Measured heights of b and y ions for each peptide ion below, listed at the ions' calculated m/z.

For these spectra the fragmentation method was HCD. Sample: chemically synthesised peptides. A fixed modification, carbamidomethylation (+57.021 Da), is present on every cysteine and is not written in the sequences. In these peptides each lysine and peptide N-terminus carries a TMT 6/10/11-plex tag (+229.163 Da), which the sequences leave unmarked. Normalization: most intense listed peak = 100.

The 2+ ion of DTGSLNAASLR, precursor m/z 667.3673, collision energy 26
175.119 100 y1
345.197 100 b1
817.425 33 b6
888.490 67 y9
959.500 33 b8
989.537 100 y10
1046.532 67 b9
1159.616 33 b10

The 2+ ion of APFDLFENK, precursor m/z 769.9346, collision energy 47
301.207 100 b1
376.276 33 y1
398.260 9 b2
490.319 26 y2
545.328 5 b3
619.361 14 y3
660.355 51 b4
766.430 9 y4
773.440 6 b5
879.514 4 y5
920.508 2 b6
994.541 2 y6
1238.662 1 y8

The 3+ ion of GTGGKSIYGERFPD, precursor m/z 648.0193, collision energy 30
231.098 100 y2
287.192 8 b1
378.166 22 y3
388.239 5 b2
430.274 20 b5++
473.790 29 b6++
530.332 80 b7++
534.267 36 y4
611.863 61 b8++
640.374 17 b9++
704.895 69 b10++
720.331 12 y6
777.909 15 y12++
782.946 10 b11++
828.433 12 y13++
883.394 24 y7
1083.510 8 y9

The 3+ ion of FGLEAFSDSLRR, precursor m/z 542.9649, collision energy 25
175.119 29 y1
266.172 100 y4++
323.685 5 y5++
331.220 2 y2
367.201 7 y6++
377.239 4 b1
434.260 6 b2
476.254 59 y8++
547.344 14 b3
625.828 12 y11++
646.363 5 y5
676.387 53 b4
726.888 41 b11++
733.395 7 y6
747.424 40 b5
894.492 7 b6
1096.551 35 b8

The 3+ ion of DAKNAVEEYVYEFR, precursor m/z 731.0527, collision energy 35
175.119 44 y1
322.187 100 y2
345.197 33 b1
387.250 11 b3++
444.271 33 b4++
479.790 56 b5++
529.324 39 b6++
593.845 39 b7++
614.293 11 y4
658.367 94 b8++
713.362 6 y5
739.898 83 b9++
789.432 50 b10++
870.964 17 b11++
876.425 17 y6
923.980 17 y13++
935.485 22 b12++
1005.468 11 y7
1009.020 11 b13++
1134.510 17 y8
1233.579 6 y9

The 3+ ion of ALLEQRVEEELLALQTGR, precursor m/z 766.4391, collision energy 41
175.119 61 y1
232.140 22 y2
301.207 74 b1
333.188 24 y3
414.291 85 b2
461.247 24 y4
470.793 32 b6++
520.327 3 b7++
527.375 85 b3
574.331 30 y5
584.848 18 b8++
645.368 50 y6
649.369 25 b9++
656.418 75 b4
713.891 100 b10++
757.420 8 y13++
758.452 39 y7
770.433 80 b11++
784.477 17 b5
821.450 45 y14++
826.975 60 b12++
862.493 43 b13++
871.536 33 y8
885.971 3 y15++
919.035 7 b14++
942.513 8 y16++
983.065 3 b15++
999.055 5 y17++
1000.579 23 y9
1062.099 8 b17++
1129.621 23 y10
1258.664 19 y11
1357.732 14 y12
1426.774 2 b10
1539.858 2 b11

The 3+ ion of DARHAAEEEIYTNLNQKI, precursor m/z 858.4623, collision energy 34
345.197 24 b1
355.201 3 b4++
390.719 4 b5++
426.238 5 b6++
489.360 20 y2
490.759 10 b7++
530.322 3 y7++
555.281 21 b8++
572.335 4 b3
617.418 11 y3
619.802 100 b9++
676.344 43 b10++
731.461 29 y4
757.875 26 b11++
808.399 10 b12++
844.545 13 y5
865.421 18 b13++
921.963 6 b14++
958.588 10 y6
978.984 7 b15++
1043.014 4 b16++
1059.636 11 y7
1109.554 3 b8
1115.095 7 y17++
1222.699 9 y8
1238.596 10 b9
1351.680 5 b10
1514.744 3 b11

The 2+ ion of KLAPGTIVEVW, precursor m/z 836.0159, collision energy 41
205.097 11 y1
304.166 4 y2
463.315 21 b5++
513.839 100 b6++
570.381 48 b7++
587.428 21 b1
619.915 16 b8++
684.437 8 b9++
700.512 16 b2
771.549 25 b3
925.624 4 b5
1026.671 15 b6
1139.755 6 b7
1238.824 2 b8
1367.866 1 b9

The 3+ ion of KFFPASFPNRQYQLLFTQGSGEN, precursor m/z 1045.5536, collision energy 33
133.061 21 y1
262.103 8 y2
294.218 2 b1++
319.125 9 y3
367.752 7 b2++
406.157 9 y4
441.286 29 b3++
463.178 27 y5
489.812 4 b4++
525.331 15 b5++
568.847 26 b6++
587.428 17 b1
591.237 15 y6
642.381 17 b7++
692.285 14 y7
734.497 10 b2
747.929 2 b9++
825.980 10 b10++
839.353 6 y8
881.565 17 b3
890.009 8 b11++
971.541 15 b12++
1035.570 58 b13++
1049.655 4 b5
1092.112 78 b14++
1136.687 4 b6
1148.654 100 b15++
1222.188 53 b16++
1272.712 22 b17++
1283.755 6 b7
1336.741 15 b18++
1365.252 7 b19++
1408.768 4 b20++
1437.279 2 b21++

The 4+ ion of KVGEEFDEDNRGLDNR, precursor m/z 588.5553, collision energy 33
175.119 7 y1
289.162 100 y2
294.218 5 b1++
343.752 5 b2++
372.263 2 b3++
404.189 2 y3
422.723 97 y7++
436.784 7 b4++
480.236 6 y8++
501.305 11 b5++
544.758 22 y9++
574.294 9 y5
574.839 6 b6++
587.428 1 b1
593.309 6 b11+++
612.316 1 b12+++
632.353 43 b7++
650.011 2 b13+++
675.805 2 y11++
688.353 92 b14+++
696.874 8 b8++
726.367 7 b15+++
754.388 60 b9++
833.359 1 y14++

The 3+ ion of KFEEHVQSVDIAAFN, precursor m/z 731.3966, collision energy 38
133.061 30 y1
280.129 22 y2
294.218 2 b1++
351.166 1 y3
432.273 4 b3++
496.794 21 b4++
565.324 100 b5++
587.428 5 b1
614.858 61 b6++
678.887 42 b7++
722.403 18 b8++
734.497 2 b2
771.938 8 b9++
829.451 100 b10++
863.539 4 b3
885.993 7 b11++
921.512 4 b12++
992.582 7 b4
1129.641 5 b5
1228.709 2 b6

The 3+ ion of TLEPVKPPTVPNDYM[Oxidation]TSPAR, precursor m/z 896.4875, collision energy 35
175.119 19 y1
331.218 42 b1
343.209 14 y3
430.241 25 y4
444.302 34 b2
531.289 9 y5
563.865 89 b6++
573.345 100 b3
584.259 1 y10++
612.392 10 b7++
670.397 15 b4
711.442 29 b9++
760.976 23 b10++
769.466 26 b5
781.369 2 y14++
841.387 7 y7
866.524 1 b12++
924.038 11 b13++
1005.569 3 b14++
1058.059 1 y17++
1070.457 1 y9
1126.724 21 b6
1167.510 8 y10
1421.877 1 b9
1464.679 3 y13
1561.732 6 y14

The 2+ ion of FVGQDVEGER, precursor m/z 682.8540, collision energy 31
175.119 34 y1
361.183 49 y3
377.239 38 b1
476.307 26 b2
490.226 3 y4
533.328 8 b3
589.294 87 y5
661.387 10 b4
704.321 5 y6
776.414 100 b5
832.380 4 y7
875.482 20 b6
889.401 31 y8
988.469 37 y9
1004.525 42 b7
1061.547 7 b8
1190.589 25 b9